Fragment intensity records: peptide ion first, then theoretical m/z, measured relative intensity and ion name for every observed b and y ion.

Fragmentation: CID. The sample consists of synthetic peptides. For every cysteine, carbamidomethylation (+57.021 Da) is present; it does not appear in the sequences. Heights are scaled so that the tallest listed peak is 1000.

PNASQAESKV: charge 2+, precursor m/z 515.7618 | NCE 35
212.103 (int. 579) b2+
246.181 (int. 145) y2+
283.140 (int. 408) b3+
333.213 (int. 763) y3+
370.172 (int. 145) b4+
457.222 (int. 158) b9++
462.256 (int. 224) y4+
467.235 (int. 211) y9++
498.231 (int. 631) b5+
533.293 (int. 368) y5+
569.268 (int. 224) b6+
661.352 (int. 224) y6+
698.310 (int. 671) b7+
748.384 (int. 671) y7+
785.342 (int. 395) b8+
819.421 (int. 1000) y8+
913.437 (int. 158) b9+
933.464 (int. 421) y9+

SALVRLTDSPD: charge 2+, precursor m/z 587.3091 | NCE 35
231.098 (int. 590) y2+
272.160 (int. 100) b3+
318.130 (int. 340) y3+
371.229 (int. 80) b4+
428.748 (int. 30) b8++
433.157 (int. 270) y4+
472.264 (int. 60) b9++
508.275 (int. 270) y9++
520.790 (int. 110) b10++
527.330 (int. 200) b5+
534.204 (int. 90) y5+
543.793 (int. 30) y10++
640.414 (int. 200) b6+
647.288 (int. 170) y6+
741.462 (int. 530) b7+
803.389 (int. 280) y7+
856.489 (int. 620) b8+
902.458 (int. 200) y8+
943.521 (int. 1000) b9+
1015.542 (int. 90) y9+

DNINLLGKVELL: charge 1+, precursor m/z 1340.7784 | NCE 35
457.204 (int. 67) b4+
473.297 (int. 17) y4+
570.288 (int. 417) b5+
601.392 (int. 117) y5+
658.413 (int. 400) y6+
683.372 (int. 417) b6+
740.394 (int. 183) b7+
771.497 (int. 233) y7+
868.489 (int. 450) b8+
884.582 (int. 83) y8+
967.557 (int. 1000) b9+
998.624 (int. 100) y9+
1096.600 (int. 433) b10+
1111.708 (int. 100) y10+
1209.684 (int. 467) b11+
1225.751 (int. 100) y11+

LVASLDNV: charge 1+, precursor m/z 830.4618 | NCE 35
284.197 (int. 81) b3+
347.156 (int. 91) y3+
371.229 (int. 121) b4+
460.240 (int. 182) y4+
484.313 (int. 586) b5+
547.272 (int. 576) y5+
599.340 (int. 959) b6+
618.309 (int. 1000) y6+
713.383 (int. 758) b7+
717.378 (int. 40) y7+

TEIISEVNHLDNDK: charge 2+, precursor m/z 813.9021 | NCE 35
231.098 (int. 50) b2+
262.140 (int. 20) y2+
344.182 (int. 220) b3+
376.183 (int. 120) y3+
457.266 (int. 60) b4+
491.210 (int. 160) y4+
542.257 (int. 90) y9++
544.298 (int. 20) b5+
585.773 (int. 150) y10++
604.294 (int. 170) y5+
642.315 (int. 300) y11++
673.340 (int. 30) b6+
698.857 (int. 580) y12++
741.353 (int. 230) y6+
763.378 (int. 20) y13++
772.409 (int. 60) b7+
855.396 (int. 440) y7+
886.452 (int. 20) b8+
954.464 (int. 370) y8+
1023.511 (int. 170) b9+
1083.506 (int. 250) y9+
1136.595 (int. 250) b10+
1170.539 (int. 1000) y10+
1251.622 (int. 240) b11+
1283.623 (int. 340) y11+
1365.664 (int. 70) b12+
1396.707 (int. 80) y12+
1480.691 (int. 150) b13+

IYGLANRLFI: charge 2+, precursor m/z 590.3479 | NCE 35
277.155 (int. 92) b2+
279.170 (int. 197) y2+
331.703 (int. 13) y5++
334.176 (int. 132) b3+
367.221 (int. 26) y6++
392.254 (int. 26) y3+
447.260 (int. 171) b4+
451.266 (int. 118) b8++
452.274 (int. 26) y8++
518.297 (int. 66) b5+
524.801 (int. 1000) b9++
533.806 (int. 382) y9++
548.355 (int. 79) y4+
632.340 (int. 13) b6+
662.398 (int. 118) y5+
733.436 (int. 276) y6+
788.441 (int. 79) b7+
846.520 (int. 53) y7+
901.525 (int. 434) b8+
903.541 (int. 460) y8+
1048.594 (int. 184) b9+
1066.604 (int. 39) y9+

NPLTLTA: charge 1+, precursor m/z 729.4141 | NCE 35
304.187 (int. 52) y3+
325.187 (int. 93) b3+
405.234 (int. 21) y4+
426.235 (int. 258) b4+
518.318 (int. 21) y5+
539.319 (int. 330) b5+
615.371 (int. 144) y6+
640.366 (int. 1000) b6+

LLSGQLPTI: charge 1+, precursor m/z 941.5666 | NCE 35
330.202 (int. 110) y3+
443.286 (int. 130) y4+
499.287 (int. 270) b5+
612.372 (int. 1000) b6+
628.366 (int. 30) y6+
709.424 (int. 40) b7+
715.398 (int. 160) y7+
810.472 (int. 130) b8+
828.483 (int. 20) y8+

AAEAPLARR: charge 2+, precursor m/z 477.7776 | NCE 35
143.081 (int. 40) b2+
175.119 (int. 100) y1+
258.174 (int. 10) y4++
272.124 (int. 100) b3+
306.701 (int. 170) y5++
331.220 (int. 10) y2+
342.219 (int. 1000) y6++
402.257 (int. 30) y3+
406.741 (int. 80) y7++
440.214 (int. 60) b5+
442.259 (int. 40) y8++
515.341 (int. 20) y4+
553.298 (int. 20) b6+
612.394 (int. 130) y5+
624.335 (int. 10) b7+
683.431 (int. 20) y6+
780.436 (int. 80) b8+

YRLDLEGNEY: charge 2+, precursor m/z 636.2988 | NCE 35
182.081 (int. 40) y1+
311.124 (int. 60) y2+
320.172 (int. 100) b2+
425.167 (int. 20) y3+
433.256 (int. 40) b3+
481.241 (int. 70) b8++
482.188 (int. 130) y4+
545.762 (int. 1000) b9++
548.283 (int. 150) b4+
554.767 (int. 20) y9++
611.231 (int. 110) y5+
661.367 (int. 290) b5+
724.315 (int. 60) y6+
790.409 (int. 620) b6+
839.342 (int. 20) y7+
847.431 (int. 120) b7+
952.426 (int. 80) y8+
961.474 (int. 260) b8+
1090.516 (int. 390) b9+

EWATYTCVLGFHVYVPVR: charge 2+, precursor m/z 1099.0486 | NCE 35
371.240 (int. 390) y3+
470.309 (int. 190) y4+
488.214 (int. 20) b4+
633.372 (int. 460) y5+
643.374 (int. 10) y11++
651.277 (int. 20) b5+
723.390 (int. 40) y12++
732.440 (int. 310) y6+
733.332 (int. 100) b12++
752.325 (int. 20) b6+
773.914 (int. 60) y13++
855.445 (int. 130) y14++
864.398 (int. 20) b14++
869.499 (int. 640) y7+
905.969 (int. 140) y15++
912.356 (int. 20) b7+
941.488 (int. 230) y16++
962.459 (int. 10) b16++
1011.424 (int. 60) b8+
1016.568 (int. 270) y8+
1034.527 (int. 160) y17++
1073.589 (int. 1000) y9+
1124.508 (int. 40) b9+
1181.530 (int. 30) b10+
1186.673 (int. 610) y10+
1285.742 (int. 210) y11+
1328.598 (int. 50) b11+
1445.772 (int. 260) y12+
1465.657 (int. 150) b12+
1546.820 (int. 470) y13+
1564.725 (int. 250) b13+
1709.883 (int. 120) y14+
1727.789 (int. 160) b14+
1810.931 (int. 70) y15+
1826.857 (int. 400) b15+

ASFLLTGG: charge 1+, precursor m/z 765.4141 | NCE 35
306.145 (int. 50) b3+
347.193 (int. 60) y4+
419.229 (int. 250) b4+
460.277 (int. 70) y5+
532.313 (int. 900) b5+
607.345 (int. 100) y6+
633.361 (int. 1000) b6+
690.382 (int. 540) b7+
694.377 (int. 20) y7+

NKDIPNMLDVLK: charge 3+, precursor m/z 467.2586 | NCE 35
147.113 (int. 30) y1+
243.145 (int. 50) b2+
260.197 (int. 50) y2+
284.658 (int. 120) b5++
294.192 (int. 60) y5++
341.680 (int. 280) b6++
358.172 (int. 30) b3+
359.265 (int. 230) y3+
407.200 (int. 560) b7++
471.256 (int. 180) b4+
474.292 (int. 720) y4+
521.255 (int. 50) b9++
568.309 (int. 30) b5+
570.790 (int. 170) b10++
579.315 (int. 170) y10++
587.376 (int. 1000) y5+
627.332 (int. 680) b11++
643.363 (int. 60) y11++
682.352 (int. 380) b6+
718.417 (int. 330) y6+
813.392 (int. 100) b7+
832.460 (int. 180) y7+